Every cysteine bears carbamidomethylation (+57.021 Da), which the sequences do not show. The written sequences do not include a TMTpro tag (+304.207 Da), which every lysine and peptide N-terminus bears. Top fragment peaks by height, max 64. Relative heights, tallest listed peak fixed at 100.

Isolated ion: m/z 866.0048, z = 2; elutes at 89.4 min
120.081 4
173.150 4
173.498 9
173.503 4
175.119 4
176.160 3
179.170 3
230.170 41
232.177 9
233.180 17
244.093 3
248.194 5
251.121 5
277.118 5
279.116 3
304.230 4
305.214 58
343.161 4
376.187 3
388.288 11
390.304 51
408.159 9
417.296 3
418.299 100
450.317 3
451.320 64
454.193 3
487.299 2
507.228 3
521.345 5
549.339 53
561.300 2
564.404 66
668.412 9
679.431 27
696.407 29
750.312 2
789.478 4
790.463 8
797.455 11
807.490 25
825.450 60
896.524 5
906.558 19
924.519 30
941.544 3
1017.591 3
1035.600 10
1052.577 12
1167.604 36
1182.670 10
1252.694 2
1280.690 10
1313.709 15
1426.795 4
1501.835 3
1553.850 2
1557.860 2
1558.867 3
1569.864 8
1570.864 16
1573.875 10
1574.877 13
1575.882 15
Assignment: IMFEVQDLK
Est. probability: 0.99
Other candidates: nothing close
Modifications: only the fixed ones
Formula: C67[13C]14H133N13[15N]4O21S
Theoretical neutral mass: 1729.9934 Da
Precursor mass error: +1.0 ppm
Share of listed intensity explained: 79%
Cleavages seen: 8 of 8
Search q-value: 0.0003
Precursor neutral mass: 1729.995 Da
Peaks accounted for:
120.081 4 Imm-F
173.150 4 unknown
173.498 9 unknown
173.503 4 unknown
175.119 4 unknown
176.160 3 unknown
179.170 3 unknown
230.170 41 unknown
232.177 9 unknown
233.180 17 unknown
244.093 3 QD internal
248.194 5 unknown
251.121 5 MF-CO internal
277.118 5 FE internal
279.116 3 MF internal
304.230 4 unknown
305.214 58 tag ion
343.161 4 VQD internal
376.187 3 FEV internal
388.288 11 unknown
390.304 51 a1
408.159 9 MFE internal
417.296 3 unknown
418.299 100 b1
450.317 3 unknown
451.320 64 y1
454.193 3 unknown
487.299 2 unknown
507.228 3 MFEV internal
521.345 5 a2
549.339 53 b2
561.300 2 unknown
564.404 66 y2
668.412 9 a3
679.431 27 y3
696.407 29 b3
750.312 2 unknown
789.478 4 y4-H2O
790.463 8 y4-NH3
797.455 11 a4
807.490 25 y4
825.450 60 b4
896.524 5 a5
906.558 19 y5
924.519 30 b5
941.544 3 unknown
1017.591 3 y6-H2O
1035.600 10 y6
1052.577 12 b6
1167.604 36 b7
1182.670 10 y7
1252.694 2 a8
1280.690 10 b8
1313.709 15 y8
1426.795 4 unknown
1501.835 3 unknown
1553.850 2 unknown
1557.860 2 unknown
1558.867 3 unknown
1569.864 8 unknown
1570.864 16 unknown
1573.875 10 unknown
1574.877 13 unknown
1575.882 15 unknown

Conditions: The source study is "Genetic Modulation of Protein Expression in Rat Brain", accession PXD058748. The sample comes from Rattus norvegicus. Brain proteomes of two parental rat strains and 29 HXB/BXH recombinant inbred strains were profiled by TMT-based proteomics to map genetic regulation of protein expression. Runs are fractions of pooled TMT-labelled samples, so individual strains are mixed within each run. Sample conditions: material: whole brain. Peptides were produced with trypsin as the protease. Recorded with HCD fragmentation (instrument: Orbitrap Fusion).